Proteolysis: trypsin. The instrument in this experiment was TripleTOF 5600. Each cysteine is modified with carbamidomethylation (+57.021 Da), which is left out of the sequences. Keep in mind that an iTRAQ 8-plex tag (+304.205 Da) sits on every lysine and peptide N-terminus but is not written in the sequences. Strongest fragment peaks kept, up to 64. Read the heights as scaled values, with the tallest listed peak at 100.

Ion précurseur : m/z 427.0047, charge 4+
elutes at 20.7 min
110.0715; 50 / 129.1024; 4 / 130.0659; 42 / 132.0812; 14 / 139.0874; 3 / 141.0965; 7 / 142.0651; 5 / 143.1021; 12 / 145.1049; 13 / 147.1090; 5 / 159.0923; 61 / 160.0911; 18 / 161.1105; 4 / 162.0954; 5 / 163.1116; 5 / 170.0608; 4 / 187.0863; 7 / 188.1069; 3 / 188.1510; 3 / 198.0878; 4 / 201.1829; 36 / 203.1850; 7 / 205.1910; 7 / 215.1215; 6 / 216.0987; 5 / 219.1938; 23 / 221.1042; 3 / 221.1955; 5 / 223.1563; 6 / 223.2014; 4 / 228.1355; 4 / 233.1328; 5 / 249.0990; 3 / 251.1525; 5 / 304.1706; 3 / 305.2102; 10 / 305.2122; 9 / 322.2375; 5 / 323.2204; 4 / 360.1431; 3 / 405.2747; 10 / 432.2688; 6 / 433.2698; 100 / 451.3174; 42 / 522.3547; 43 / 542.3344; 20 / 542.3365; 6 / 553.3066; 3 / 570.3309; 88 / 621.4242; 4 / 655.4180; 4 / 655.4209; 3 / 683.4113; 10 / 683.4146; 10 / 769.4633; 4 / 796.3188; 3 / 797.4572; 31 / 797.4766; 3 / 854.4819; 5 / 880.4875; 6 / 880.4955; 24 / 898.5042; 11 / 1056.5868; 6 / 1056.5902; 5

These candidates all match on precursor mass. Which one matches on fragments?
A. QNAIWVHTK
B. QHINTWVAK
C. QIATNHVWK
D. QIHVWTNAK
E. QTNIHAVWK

Best fit: B
The counts of b and y ions that match are 2 for A, 8 for B, 2 for C, 4 for D and 3 for E.

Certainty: very high, 99%
Interpreted peaks: 433.2698 (b1) | 570.3309 (b2) | 159.0923 (Imm-W) | 110.0715 (Imm-H) | 522.3547 (y2) | 451.3174 (y1) | 797.4572 (b4) | 880.4955 (b5-H2O) | 542.3344 (a2) | 898.5042 (b5) | 683.4146 (b3) | 405.2747 (a1) | 305.2122 (whole tag) | 223.1563 (HI-CO internal) | 216.0987 (NT internal) | 251.1525 (HI internal) | 769.4633 (a4) | 198.0878 (NT-H2O internal) | 228.1355 (IN internal) | 621.4242 (y3) | 655.4180 (a3) | 553.3066 (b2-NH3)